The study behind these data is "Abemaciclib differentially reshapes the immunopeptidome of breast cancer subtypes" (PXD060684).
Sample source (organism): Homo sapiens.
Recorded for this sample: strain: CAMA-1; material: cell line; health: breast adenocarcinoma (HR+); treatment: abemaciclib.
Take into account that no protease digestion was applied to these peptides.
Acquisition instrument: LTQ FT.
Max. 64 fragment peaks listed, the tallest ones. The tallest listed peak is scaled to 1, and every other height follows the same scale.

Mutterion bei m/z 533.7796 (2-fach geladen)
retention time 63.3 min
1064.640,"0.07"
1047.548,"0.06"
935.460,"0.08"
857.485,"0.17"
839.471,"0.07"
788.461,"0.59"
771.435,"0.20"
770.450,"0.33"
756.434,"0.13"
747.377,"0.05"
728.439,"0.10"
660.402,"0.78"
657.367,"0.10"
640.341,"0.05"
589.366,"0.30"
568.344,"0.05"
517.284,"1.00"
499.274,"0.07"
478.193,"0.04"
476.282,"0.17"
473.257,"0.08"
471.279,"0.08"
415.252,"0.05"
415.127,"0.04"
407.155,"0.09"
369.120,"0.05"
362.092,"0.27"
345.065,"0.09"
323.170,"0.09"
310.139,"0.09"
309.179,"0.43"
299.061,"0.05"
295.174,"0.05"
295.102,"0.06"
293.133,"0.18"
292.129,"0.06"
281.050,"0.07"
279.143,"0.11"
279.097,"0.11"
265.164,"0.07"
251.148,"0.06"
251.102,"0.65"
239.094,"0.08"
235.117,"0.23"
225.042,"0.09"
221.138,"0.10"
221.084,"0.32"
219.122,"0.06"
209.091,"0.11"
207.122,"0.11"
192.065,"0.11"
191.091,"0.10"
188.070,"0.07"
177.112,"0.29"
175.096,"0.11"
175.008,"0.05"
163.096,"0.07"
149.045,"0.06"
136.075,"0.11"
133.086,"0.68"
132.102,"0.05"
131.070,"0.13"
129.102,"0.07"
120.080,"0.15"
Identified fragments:
132.102	y1+
136.075	immonium Y
251.102	a2+
279.097	b2+
407.155	b3+
476.282	y4+
478.193	b4+
589.366	y5+
660.402	y6+
747.377	b6+
770.450	y7-H2O+
771.435	y7-NH3+
788.461	y7+
935.460	b8+
Best candidate: DYQALRTSI
Estimated probability: 99%
Mods: none | Monoisotopic mass: 1065.5455 Da | Explained intensity: 34% | Species: Homo sapiens